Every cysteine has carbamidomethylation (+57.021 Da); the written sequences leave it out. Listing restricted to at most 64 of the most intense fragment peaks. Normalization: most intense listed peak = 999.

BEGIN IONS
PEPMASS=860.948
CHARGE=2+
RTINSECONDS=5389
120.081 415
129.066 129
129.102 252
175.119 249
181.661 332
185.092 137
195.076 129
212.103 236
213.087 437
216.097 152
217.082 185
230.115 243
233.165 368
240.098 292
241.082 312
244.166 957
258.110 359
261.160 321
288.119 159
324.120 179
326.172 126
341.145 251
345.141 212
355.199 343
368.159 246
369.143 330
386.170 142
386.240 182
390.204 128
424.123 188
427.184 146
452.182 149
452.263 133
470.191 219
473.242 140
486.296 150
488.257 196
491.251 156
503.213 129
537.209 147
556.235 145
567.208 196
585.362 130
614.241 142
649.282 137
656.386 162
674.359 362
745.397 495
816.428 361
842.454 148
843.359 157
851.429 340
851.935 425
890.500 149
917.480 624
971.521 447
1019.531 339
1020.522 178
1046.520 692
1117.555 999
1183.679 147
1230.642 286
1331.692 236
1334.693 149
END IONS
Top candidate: FLETLAETAASVNQAR (prob. 99%)
Modified residues: none
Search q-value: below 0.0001
Protein: CRISPR system Cms protein Csm5 (csm5, P9WJF5)
Position in protein: 270-285
Protein's organism: Mycobacterium tuberculosis
Measured neutral mass: 1719.881 Da
Order taken from the database: F1-L2, S11-V12, N13-A15
Marked peaks: immonium F at 120.081, y1 at 175.119, AAS-H2O internal at 212.103, AAS internal at 230.115, a2 at 233.165, b2 at 261.160, b3 at 390.204, b4-H2O at 473.242, y4 at 488.257, b4 at 491.251, y6 at 674.359, y7 at 745.397, y8 at 816.428, p-H2O^2 at 851.935, y9 at 917.480, y10 at 1046.520, y11 at 1117.555, y12 at 1230.642, y13 at 1331.692

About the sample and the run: The sample under study is from Mycobacterium tuberculosis H37Rv. The proteins were cleaved with trypsin. The peptides were measured on Orbitrap Eclipse.